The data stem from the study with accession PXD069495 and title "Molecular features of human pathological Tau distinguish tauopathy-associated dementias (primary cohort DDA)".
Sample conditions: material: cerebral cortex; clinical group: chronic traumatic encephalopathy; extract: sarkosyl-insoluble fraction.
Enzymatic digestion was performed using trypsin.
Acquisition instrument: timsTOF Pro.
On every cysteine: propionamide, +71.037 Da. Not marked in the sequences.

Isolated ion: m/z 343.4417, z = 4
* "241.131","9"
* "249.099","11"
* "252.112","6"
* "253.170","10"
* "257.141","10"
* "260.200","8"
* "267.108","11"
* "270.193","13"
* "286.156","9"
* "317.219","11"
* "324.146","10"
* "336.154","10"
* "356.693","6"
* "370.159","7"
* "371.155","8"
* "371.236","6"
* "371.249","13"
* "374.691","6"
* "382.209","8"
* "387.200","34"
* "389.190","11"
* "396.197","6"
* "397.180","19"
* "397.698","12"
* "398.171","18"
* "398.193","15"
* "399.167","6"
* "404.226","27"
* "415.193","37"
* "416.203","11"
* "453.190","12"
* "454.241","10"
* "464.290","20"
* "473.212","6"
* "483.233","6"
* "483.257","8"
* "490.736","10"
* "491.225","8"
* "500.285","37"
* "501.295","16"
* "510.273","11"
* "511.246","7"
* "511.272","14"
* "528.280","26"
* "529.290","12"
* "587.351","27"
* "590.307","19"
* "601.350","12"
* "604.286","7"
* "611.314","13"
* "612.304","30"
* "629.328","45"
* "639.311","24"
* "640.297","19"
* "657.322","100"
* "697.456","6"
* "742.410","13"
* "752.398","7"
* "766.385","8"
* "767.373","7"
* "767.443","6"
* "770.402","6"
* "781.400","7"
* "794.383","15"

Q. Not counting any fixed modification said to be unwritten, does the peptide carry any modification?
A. No modification to report.

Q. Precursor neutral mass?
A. Applying (m/z − 1.00728) × 4 yields 1369.738 Da.

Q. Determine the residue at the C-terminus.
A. Lysine, symbol K.

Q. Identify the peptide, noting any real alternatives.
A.
1. IREEIEHFGIK [secure, 98%]

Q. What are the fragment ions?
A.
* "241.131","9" ?
* "249.099","11" ?
* "252.112","6" ?
* "253.170","10" b2-NH3
* "257.141","10" ?
* "260.200","8" y2
* "267.108","11" ?
* "270.193","13" b2
* "286.156","9" ?
* "317.219","11" y3
* "324.146","10" ?
* "336.154","10" ?
* "356.693","6" y6-H2O++
* "370.159","7" ?
* "371.155","8" ?
* "371.236","6" a3
* "371.249","13" ?
* "374.691","6" ?
* "382.209","8" b3-NH3
* "387.200","34" ?
* "389.190","11" ?
* "396.197","6" ?
* "397.180","19" ?
* "397.698","12" ?
* "398.171","18" ?
* "398.193","15" ?
* "399.167","6" ?
* "404.226","27" ?
* "415.193","37" internal-REE
* "416.203","11" ?
* "453.190","12" ?
* "454.241","10" b7++
* "464.290","20" y4
* "473.212","6" ?
* "483.233","6" ?
* "483.257","8" ?
* "490.736","10" ?
* "491.225","8" ?
* "500.285","37" a4
* "501.295","16" ?
* "510.273","11" b4-H2O
* "511.246","7" b4-NH3
* "511.272","14" ?
* "528.280","26" b4
* "529.290","12" ?
* "587.351","27" ?
* "590.307","19" ?
* "601.350","12" y5
* "604.286","7" ?
* "611.314","13" ?
* "612.304","30" ?
* "629.328","45" y10++
* "639.311","24" ?
* "640.297","19" ?
* "657.322","100" ?
* "697.456","6" ?
* "742.410","13" a6
* "752.398","7" b6-H2O
* "766.385","8" ?
* "767.373","7" ?
* "767.443","6" ?
* "770.402","6" b6
* "781.400","7" ?
* "794.383","15" ?

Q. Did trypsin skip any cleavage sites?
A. Cleavage was missed after R2, for a total of 1.